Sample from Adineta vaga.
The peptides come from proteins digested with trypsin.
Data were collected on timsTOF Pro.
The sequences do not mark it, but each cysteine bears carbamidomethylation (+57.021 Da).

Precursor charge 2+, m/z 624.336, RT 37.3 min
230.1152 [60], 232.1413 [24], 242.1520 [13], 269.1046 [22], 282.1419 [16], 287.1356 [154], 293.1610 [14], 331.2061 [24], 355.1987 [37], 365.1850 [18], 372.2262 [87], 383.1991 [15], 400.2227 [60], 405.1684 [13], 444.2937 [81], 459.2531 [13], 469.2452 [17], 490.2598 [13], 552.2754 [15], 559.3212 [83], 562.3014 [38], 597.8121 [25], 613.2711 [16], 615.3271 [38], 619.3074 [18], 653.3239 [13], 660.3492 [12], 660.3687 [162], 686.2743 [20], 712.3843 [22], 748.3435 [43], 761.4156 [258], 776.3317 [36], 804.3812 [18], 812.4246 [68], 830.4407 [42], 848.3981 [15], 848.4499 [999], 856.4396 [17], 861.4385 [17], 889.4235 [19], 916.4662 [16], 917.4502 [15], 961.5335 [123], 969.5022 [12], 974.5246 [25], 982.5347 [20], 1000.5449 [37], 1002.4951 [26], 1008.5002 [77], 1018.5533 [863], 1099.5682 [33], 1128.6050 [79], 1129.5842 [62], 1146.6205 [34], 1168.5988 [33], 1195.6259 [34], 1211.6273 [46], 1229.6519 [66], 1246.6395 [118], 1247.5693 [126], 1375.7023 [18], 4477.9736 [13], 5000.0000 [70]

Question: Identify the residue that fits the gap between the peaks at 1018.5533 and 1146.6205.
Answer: Between the peaks lies a gap of 128.0672, matching glutamine (Q), for which the residue mass is 128.0586.

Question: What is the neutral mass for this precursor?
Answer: With 1.00728 as the proton mass, (m/z − 1.00728) × 2 = 1246.657 Da.

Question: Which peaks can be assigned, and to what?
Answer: 230.12 is b2; 232.14 is y2; 287.14 is b3; 331.21 is y3; 372.23 is a4; 400.22 is b4; 444.29 is y4; 469.25 is b5-18; 559.32 is y5; 615.33 is precursor-18^2; 660.37 is y6; 761.42 is y7; 804.38 is b8; 830.44 is y8-18; 848.45 is y8; 917.45 is b9; 961.53 is y9; 1000.54 is y10-18; 1018.55 is y10; 1128.61 is y11-18; 1129.58 is y11-17; 1146.62 is y11

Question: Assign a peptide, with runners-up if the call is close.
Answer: TQGISTTDLVGR
Assignment confidence: 99%
Could also be: none

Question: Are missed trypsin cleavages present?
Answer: Count: 0.